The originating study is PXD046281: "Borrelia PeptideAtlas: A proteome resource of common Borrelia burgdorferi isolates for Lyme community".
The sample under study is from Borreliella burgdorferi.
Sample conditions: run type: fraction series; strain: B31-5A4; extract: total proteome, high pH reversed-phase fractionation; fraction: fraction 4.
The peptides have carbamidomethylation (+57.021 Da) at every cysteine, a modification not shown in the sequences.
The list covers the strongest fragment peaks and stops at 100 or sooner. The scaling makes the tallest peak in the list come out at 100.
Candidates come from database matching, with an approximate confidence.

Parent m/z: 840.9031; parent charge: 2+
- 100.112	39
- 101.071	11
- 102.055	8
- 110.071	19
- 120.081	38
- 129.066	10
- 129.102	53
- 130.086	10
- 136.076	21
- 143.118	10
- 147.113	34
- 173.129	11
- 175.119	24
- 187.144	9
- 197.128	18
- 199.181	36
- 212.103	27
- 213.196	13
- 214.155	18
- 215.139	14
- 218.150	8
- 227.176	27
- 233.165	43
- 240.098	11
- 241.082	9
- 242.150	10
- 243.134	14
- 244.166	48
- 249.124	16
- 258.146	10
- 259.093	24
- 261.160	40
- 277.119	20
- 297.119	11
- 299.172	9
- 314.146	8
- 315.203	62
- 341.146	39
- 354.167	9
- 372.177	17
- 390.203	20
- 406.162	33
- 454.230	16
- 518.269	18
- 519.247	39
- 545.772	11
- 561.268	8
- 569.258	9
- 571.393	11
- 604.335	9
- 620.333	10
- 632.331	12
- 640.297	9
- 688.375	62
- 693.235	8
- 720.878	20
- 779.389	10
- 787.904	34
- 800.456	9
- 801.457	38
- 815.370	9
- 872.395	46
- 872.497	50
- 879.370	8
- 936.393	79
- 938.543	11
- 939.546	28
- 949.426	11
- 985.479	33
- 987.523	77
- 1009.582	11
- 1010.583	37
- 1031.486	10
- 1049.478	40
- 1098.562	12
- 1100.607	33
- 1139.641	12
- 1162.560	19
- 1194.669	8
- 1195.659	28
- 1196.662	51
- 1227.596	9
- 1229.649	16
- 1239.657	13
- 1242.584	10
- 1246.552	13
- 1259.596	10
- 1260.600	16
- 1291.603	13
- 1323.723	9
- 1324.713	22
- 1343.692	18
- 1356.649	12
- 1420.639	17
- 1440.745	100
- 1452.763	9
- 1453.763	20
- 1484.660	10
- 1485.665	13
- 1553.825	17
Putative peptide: IFEELIGNNM[+15.9949]EMPK
Conf.: 0.65
Next best: IFEELIGNNMEM[+15.9949]PK, probability 0.30
Precursor neutral mass: 1679.792 Da
Fragment annotation for the leading candidate: 102.055 imm(E), 120.081 imm(F), 129.102 y(1)-H2O, 130.086 y(1)-NH3, 147.113 y(1), 233.165 a(2), 244.166 y(2), 261.160 b(2), 354.167 internal-EEL-H2O, 372.177 internal-EEL, 390.203 b(3), 406.162 internal-FEE, 519.247 b(4), 604.335 a(5), 632.331 b(5), 815.370 y(7)-CH4SO, 872.395 y(8)-CH4SO, 879.370 y(7), 936.393 y(8), 985.479 y(9)-CH4SO, 1049.478 y(9), 1098.562 y(10)-CH4SO, 1162.560 y(10), 1227.596 y(11)-CH4SO, 1291.603 y(11), 1356.649 y(12)-CH4SO, 1420.639 y(12)